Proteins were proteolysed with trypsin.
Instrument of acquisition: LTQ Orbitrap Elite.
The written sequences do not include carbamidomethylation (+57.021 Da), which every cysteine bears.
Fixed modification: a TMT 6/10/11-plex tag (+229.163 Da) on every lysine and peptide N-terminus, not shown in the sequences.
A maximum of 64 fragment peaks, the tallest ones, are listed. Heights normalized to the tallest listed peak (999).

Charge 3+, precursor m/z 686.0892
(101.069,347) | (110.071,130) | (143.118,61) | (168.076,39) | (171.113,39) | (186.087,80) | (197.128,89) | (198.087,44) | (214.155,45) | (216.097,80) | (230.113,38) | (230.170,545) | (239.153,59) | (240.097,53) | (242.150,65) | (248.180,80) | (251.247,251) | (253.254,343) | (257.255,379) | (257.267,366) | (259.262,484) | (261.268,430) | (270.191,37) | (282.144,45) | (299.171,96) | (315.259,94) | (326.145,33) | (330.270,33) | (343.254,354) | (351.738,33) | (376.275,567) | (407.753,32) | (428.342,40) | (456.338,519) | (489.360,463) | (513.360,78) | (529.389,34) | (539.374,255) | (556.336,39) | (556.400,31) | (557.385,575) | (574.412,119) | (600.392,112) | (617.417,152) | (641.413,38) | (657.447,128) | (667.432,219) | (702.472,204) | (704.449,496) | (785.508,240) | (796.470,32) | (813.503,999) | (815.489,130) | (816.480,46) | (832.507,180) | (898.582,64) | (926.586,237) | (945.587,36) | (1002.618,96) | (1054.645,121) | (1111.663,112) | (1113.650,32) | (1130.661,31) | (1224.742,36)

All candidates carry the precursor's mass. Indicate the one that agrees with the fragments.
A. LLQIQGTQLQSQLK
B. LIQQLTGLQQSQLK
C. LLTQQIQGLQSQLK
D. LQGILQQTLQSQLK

Choice C (LLTQQIQGLQSQLK). Compare the matched b and y ions: 10 for A, 10 for B, 16 for C and 10 for D.

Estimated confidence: near certain, 99%
Assignments:
101.07 imm Q
143.12 internal-GL-28
171.11 internal-GL
186.09 internal-QG
198.09 internal-QS-18
214.16 internal-QI-28
216.10 internal-QS
230.11 internal-TQ
230.17 tag ion
242.15 internal-QI
299.17 internal-IQG
315.26 a1
343.25 b1
376.28 y1
407.75 y5-18^2
428.34 a2
456.34 b2
489.36 y2
529.39 a3
539.37 b3-18
557.39 b3
600.39 y3-17
617.42 y3
667.43 b4-18
704.45 y4
785.51 a5
796.47 b5-17
813.50 b5
815.49 y5-17
832.51 y5
926.59 b6
945.59 y6
1002.62 y7
1054.65 b7
1111.66 b8
1113.65 y8-17
1130.66 y8
1224.74 b9